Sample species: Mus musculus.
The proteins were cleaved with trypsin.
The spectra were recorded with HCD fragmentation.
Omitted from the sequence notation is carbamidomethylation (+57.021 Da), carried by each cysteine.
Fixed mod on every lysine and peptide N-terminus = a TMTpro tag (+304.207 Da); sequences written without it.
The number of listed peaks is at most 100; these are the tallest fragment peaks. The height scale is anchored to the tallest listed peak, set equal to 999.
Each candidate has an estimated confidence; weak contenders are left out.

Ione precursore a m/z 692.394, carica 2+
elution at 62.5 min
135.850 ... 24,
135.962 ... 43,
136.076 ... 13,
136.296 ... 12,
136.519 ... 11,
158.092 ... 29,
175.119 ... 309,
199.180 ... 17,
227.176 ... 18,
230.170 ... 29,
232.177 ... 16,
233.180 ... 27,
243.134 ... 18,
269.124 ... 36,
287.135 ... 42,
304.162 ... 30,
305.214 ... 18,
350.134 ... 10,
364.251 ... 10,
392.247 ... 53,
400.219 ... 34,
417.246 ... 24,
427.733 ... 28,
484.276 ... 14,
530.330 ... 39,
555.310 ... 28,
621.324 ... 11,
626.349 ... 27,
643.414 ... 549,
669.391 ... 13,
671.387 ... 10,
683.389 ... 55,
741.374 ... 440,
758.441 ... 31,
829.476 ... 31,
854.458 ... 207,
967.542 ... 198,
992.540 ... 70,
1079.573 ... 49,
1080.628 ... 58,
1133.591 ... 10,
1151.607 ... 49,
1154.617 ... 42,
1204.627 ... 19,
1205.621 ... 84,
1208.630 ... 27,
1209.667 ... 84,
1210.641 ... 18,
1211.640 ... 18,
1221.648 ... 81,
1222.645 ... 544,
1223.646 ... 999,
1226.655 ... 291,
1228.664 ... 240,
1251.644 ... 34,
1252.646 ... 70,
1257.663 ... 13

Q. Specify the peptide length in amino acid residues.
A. Residues: 9.

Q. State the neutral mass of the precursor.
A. Evaluating 2 × (m/z − 1.00728) gives 1382.773 Da.

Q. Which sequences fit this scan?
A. SYADILIER (firm, 99%)

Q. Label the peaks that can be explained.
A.
  136.076 imm. Y
  158.092 y1-NH3
  175.119 y1
  199.180 internal IL-CO
  227.176 internal IL
  243.134 internal IE
  287.135 y2-NH3
  304.162 y2
  305.214 intact tag
  350.134 internal YAD
  364.251 a1
  392.247 b1
  400.219 y3-NH3
  417.246 y3
  530.330 y4
  555.310 b2
  626.349 b3
  643.414 y5
  683.389 parent-H2O^2
  741.374 b4
  758.441 y6
  829.476 y7
  854.458 b5
  967.542 b6
  992.540 y8
  1080.628 b7
  1209.667 b8

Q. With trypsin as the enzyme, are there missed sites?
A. Zero.

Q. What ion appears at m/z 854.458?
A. m/z 854.458 is identified as b5, representing the first 5 residues (SYADI), charge 1+.